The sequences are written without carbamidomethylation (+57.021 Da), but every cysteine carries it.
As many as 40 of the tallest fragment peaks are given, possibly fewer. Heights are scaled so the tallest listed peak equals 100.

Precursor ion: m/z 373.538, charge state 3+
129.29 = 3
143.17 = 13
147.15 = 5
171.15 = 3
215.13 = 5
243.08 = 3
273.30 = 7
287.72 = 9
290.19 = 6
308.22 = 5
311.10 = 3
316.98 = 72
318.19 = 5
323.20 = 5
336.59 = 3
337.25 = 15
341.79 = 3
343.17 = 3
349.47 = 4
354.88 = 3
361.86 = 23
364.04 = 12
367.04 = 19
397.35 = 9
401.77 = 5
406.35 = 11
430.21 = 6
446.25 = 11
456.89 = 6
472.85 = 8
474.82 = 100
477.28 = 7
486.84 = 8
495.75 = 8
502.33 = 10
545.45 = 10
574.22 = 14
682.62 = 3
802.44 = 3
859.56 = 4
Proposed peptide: GIHEHVEGIK (prob. 0.99)
Mods: none
Chemical formula: C49H79N15O15
Matched intensity: 71%
Source protein: Succinate dehydrogenase subunit 6, mitochondrial (SDH6, Q6ZCC4)
Observed mass: 1117.592 Da
Residues whose order the peaks leave open: G1-I2
Fragment matches: y8 2+ = 474.82; y3 or y8 3+ = 316.98; b6 2+ = 337.25; b5 = 574.22; a2 = 143.17; y4 = 446.25; y7 2+ = 406.35; y5 = 545.45; b5 2+ = 287.72; y7-H2O 2+ = 397.35; b9 2+ = 486.84; y5 2+ = 273.30; b8 2+ = 430.21; b3-H2O = 290.19; b7 2+ = 401.77; b3 = 308.22; y1 = 147.15; b8 = 859.56; b7 = 802.44; y6 2+ = 341.79; b2 = 171.15; y2-NH3 = 243.08

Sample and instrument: Sample source (organism): Oryza sativa. The sample: material: undifferentiated cultured cells; extract: tryptic digest; fraction: IEF fraction 4. Digestion enzyme: trypsin. Data acquired on LTQ Orbitrap. Fragments were measured at unit resolution, so match them within 0.5 m/z.